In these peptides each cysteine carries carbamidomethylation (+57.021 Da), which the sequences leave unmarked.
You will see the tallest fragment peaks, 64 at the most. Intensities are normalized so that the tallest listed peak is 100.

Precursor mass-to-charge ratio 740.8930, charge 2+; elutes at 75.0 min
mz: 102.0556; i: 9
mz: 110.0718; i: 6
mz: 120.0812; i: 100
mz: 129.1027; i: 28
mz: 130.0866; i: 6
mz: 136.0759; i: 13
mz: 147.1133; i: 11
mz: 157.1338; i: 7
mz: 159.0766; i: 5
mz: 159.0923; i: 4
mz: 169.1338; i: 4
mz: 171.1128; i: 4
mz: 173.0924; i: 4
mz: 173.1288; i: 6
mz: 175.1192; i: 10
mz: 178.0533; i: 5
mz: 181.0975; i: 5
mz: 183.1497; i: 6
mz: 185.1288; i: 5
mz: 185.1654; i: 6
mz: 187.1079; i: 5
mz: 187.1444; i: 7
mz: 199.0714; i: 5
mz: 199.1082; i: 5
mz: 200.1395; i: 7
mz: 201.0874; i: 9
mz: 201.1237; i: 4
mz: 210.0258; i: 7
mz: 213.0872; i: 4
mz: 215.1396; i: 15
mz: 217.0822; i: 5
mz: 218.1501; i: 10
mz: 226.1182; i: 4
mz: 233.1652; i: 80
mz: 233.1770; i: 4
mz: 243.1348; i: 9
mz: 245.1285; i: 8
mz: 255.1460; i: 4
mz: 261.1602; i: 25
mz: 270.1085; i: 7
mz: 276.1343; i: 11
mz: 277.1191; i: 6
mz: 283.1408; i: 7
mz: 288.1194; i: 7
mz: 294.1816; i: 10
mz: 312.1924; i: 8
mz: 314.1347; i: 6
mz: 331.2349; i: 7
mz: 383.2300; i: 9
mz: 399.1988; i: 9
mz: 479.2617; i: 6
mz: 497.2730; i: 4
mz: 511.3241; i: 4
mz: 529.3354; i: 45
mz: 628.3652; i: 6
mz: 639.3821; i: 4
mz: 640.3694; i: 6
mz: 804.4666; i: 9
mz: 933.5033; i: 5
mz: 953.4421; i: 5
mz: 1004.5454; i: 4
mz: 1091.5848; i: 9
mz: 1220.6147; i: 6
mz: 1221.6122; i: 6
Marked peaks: 102.0556 is immonium E | 120.0812 is immonium F | 129.1027 is y1-H2O | 130.0866 is y1-NH3 | 147.1133 is y1 | 157.1338 is int(IA-CO) | 159.0766 is int(SA) | 171.1128 is int(PT-CO) | 173.0924 is int(AE-CO) | 181.0975 is int(PT-H2O) | 185.1288 is int(IA) | 187.1444 is int(TI-CO) | 199.0714 is int(ES-H2O) | 199.1082 is int(PT) | 200.1395 is y2-H2O | 201.0874 is int(AE) | 201.1237 is y2-NH3 | 215.1396 is int(TI) | 217.0822 is int(ES) | 218.1501 is y2 | 226.1182 is int(QP) | 233.1652 is a2 | 243.1348 is int(LE) | 261.1602 is b2 | 270.1085 is int(ESA-H2O) | 276.1343 is int(FQ) | 277.1191 is int(EF) | 288.1194 is int(ESA) | 294.1816 is int(PTI-H2O) | 312.1924 is int(PTI) | 331.2349 is y3 | 383.2300 is int(PTIA) | 511.3241 is y5-H2O | 529.3354 is y5 | 639.3821 is y6-H2O | 640.3694 is y6-NH3 | 804.4666 is y7 | 933.5033 is y8 | 1004.5454 is y9 | 1091.5848 is y10 | 1220.6147 is y11 | 1221.6122 is y11 13C
Likeliest peptide: FLESAEFQPTIAK (near certain)
Modifications: none | Elemental formula: C69H105N15O21 | Bonds covered: 9 of 12 | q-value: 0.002 | Neutral mass: 1479.771 Da | Order not shown by the fragments: F1-L2, F7-Q8, P9-T10

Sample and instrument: Protein digestion was performed with trypsin. Instrument and fragmentation method: Q Exactive, HCD.